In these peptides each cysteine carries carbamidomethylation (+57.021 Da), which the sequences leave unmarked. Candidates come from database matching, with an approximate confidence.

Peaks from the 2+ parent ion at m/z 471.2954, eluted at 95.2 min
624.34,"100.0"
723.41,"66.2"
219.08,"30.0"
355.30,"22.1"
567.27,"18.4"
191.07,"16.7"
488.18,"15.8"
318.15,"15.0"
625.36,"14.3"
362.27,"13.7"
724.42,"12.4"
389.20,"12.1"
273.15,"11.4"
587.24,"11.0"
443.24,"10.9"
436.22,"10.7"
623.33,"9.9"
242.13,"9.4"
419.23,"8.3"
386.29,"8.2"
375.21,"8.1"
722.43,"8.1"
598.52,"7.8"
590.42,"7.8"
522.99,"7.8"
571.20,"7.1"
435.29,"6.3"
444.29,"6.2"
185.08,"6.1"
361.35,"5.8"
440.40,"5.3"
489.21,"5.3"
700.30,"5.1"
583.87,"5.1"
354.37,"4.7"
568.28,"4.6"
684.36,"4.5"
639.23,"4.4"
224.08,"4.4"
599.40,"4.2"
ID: FAVGIVIGR(+10.01)
How sure: near certain, 99%
Modifications: a heavy SILAC label on R9 | Elemental formula: C38[13C]6H74N8[15N]4O10 | Calculated mass: 940.5734 Da | Share of listed intensity explained: 73% | Bonds covered: 7 of 8 | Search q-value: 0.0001 | Order not fixed by the main ion series: F1-A2
Annotated peaks: y1 (185.08); a2 (191.07); b2 (219.08); y2-H2O (224.08); y2 (242.13); b3 (318.15); y3 (355.30); y7 2+ (362.27); b4 (375.21); y4-H2O (436.22); b5 (488.18); b5 M+1 (489.21); y5 (567.27); y5 M+1 (568.28); b6 (587.24); y6 (624.34); y6 M+1 (625.36); b7 (700.30); y7 (723.41); y7 M+1 (724.42)

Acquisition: The sample is from Homo sapiens. Sample details: strain: RPE-1; material: cell lysate; extract: GFP nanotrap immunoprecipitation; silac channels: GFP (light), GFP-SNX3 (medium), GFP-SNX12 (heavy). Digestion of the proteins employed trypsin. Precursors were fragmented using CID; instrument: LTQ Orbitrap Velos. Fragment tolerance: 0.5 m/z.